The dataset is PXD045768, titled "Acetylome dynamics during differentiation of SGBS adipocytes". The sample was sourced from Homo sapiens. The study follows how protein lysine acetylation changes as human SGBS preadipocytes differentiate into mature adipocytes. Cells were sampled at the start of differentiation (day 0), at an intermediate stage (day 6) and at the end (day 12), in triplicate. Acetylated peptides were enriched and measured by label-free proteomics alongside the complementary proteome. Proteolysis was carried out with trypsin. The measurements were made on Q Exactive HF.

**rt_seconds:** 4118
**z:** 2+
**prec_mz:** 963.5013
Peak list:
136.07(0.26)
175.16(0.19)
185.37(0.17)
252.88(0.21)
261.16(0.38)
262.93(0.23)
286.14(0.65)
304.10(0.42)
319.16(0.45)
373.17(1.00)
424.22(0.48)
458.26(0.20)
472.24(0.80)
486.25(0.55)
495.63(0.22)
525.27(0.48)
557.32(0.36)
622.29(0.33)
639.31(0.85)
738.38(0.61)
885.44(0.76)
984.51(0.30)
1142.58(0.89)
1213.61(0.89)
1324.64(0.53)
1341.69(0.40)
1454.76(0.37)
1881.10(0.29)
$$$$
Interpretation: VSDK[Acetyl]LQAGTVFVNTYNK
Match confidence: firm
Alternatives: none
Modified residues: acetylation on K4; Calculated monoisotopic mass: 1924.9894 Da; Precursor mass error: -0.7 ppm; Explained intensity: 79%; Bond coverage: 11 of 16; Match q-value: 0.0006; From protein: Cytosolic 10-formyltetrahydrofolate dehydrogenase (ALDH1L1, O75891); Position in protein: 849-865; Precursor neutral mass: 1924.988 Da; Cleavage: one end was not made by the enzyme
Labelled peaks: 136.07 = Imm-Y | 261.16 = y2 | 286.14 = DK[Acetyl] internal | 373.17 = SDK[Acetyl] internal | 424.22 = y3 | 472.24 = b4 | 486.25 = SDK[Acetyl]L internal | 525.27 = y4 | 622.29 = y5-NH3 | 639.31 = y5 | 738.38 = y6 | 885.44 = y7 | 984.51 = y8 | 1142.58 = y10 | 1213.61 = y11 | 1324.64 = y12-NH3 | 1341.69 = y12 | 1454.76 = y13